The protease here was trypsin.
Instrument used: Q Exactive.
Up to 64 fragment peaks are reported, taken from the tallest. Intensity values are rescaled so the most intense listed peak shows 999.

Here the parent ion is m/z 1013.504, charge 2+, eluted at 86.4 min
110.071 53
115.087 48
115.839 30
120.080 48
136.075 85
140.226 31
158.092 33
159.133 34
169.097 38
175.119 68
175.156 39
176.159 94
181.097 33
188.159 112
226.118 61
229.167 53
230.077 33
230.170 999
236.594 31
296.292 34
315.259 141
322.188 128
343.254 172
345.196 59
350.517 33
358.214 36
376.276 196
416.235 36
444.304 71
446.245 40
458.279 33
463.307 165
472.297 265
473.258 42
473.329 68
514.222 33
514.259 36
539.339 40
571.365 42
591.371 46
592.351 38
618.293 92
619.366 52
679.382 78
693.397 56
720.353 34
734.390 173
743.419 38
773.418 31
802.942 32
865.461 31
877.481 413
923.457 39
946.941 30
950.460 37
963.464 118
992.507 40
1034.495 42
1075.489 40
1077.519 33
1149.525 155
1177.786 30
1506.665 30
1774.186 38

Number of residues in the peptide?
14 residues long.

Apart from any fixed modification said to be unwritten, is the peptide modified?
Yes, specifically a TMT 6/10/11-plex tag on the N-terminus and a TMT 6/10/11-plex tag on K14.

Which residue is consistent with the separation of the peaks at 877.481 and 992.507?
The interval measures 115.026 and matches aspartate (D), residue mass 115.027.

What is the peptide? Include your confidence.
[TMT6plex]-IEFDNDADPTSESK[TMT6plex]
Probability correct: 0.99
Close rivals: none in contention

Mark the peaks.
120.080 [imm. F]; 230.077 [int DN]; 230.170 [cleaved tag]; 315.259 [a1]; 343.254 [b1]; 376.276 [y1]; 444.304 [a2]; 463.307 [y2]; 472.297 [b2]; 591.371 [a3]; 592.351 [y3]; 619.366 [b3]; 679.382 [y4]; 734.390 [b4]; 877.481 [y6]; 963.464 [b6]; 992.507 [y7]; 1034.495 [b7]; 1149.525 [b8]

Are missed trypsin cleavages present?
No.